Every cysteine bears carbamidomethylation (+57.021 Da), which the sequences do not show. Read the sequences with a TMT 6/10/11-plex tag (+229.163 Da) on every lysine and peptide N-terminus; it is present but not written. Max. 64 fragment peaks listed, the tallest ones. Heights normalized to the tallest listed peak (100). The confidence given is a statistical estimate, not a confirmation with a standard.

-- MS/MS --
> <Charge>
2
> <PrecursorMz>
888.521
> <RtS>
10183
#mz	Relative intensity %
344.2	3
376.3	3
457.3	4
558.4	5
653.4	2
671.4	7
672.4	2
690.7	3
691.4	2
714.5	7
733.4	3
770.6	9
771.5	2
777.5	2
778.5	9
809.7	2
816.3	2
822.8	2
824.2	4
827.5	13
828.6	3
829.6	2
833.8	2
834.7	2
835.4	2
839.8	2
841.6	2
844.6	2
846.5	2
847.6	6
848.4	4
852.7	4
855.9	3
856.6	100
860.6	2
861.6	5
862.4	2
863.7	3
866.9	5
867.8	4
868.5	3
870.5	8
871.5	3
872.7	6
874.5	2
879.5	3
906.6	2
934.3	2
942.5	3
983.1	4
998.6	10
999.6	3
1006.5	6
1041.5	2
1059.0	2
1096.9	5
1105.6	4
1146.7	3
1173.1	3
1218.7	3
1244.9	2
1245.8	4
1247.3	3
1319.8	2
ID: NLTLVDLP(ox)GMTK
Confidence: moderate, 75%
Competing matches: NLTLVDLPGM(ox)TK (very low, 20%)
Localization is not certain.
Explained peaks (top candidate):
  344.2 b1
  376.3 y1
  457.3 b2
  558.4 b3
  653.4 b4-H2O
  671.4 b4
  672.4 b4 13C
  770.6 b5
  771.5 b5 13C
  778.5 y5
  868.5 b6-NH3
  874.5 y6-NH3
  879.5 precursor-H2O^2
  998.6 b7
  999.6 b7 13C
  1006.5 y7
  1105.6 y8
  1218.7 y9
  1319.8 y10

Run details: Source species: Mus musculus. The protein sample was treated with trypsin for digestion. MS instrument: Orbitrap Fusion Lumos | fragmentation: CID. Low-resolution MS/MS; allow 0.5 m/z on fragment masses.